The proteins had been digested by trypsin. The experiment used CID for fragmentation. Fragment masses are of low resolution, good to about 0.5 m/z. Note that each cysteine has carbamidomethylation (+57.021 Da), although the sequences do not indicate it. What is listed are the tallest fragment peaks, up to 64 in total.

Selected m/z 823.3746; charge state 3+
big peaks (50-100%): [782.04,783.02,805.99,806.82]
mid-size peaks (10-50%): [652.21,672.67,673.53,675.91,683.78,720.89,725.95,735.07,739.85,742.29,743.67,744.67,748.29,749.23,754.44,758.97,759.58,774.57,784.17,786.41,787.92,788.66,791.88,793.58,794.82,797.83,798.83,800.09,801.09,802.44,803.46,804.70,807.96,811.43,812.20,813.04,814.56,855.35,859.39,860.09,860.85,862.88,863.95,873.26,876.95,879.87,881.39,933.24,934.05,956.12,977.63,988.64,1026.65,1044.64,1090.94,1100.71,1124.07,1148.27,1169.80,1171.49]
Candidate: GDLDLTEGCYPCIQEATQEIR - fairly high
Calculated monoisotopic mass: 2467.0995 Da
Cleavages seen: 5 of 20
Precursor neutral mass: 2467.102 Da
Labelled peaks:
672.67 → y11++
754.44 → y12++ +Y
862.88 → y14++ +GC
1026.65 → b18++
1090.94 → b19++ +E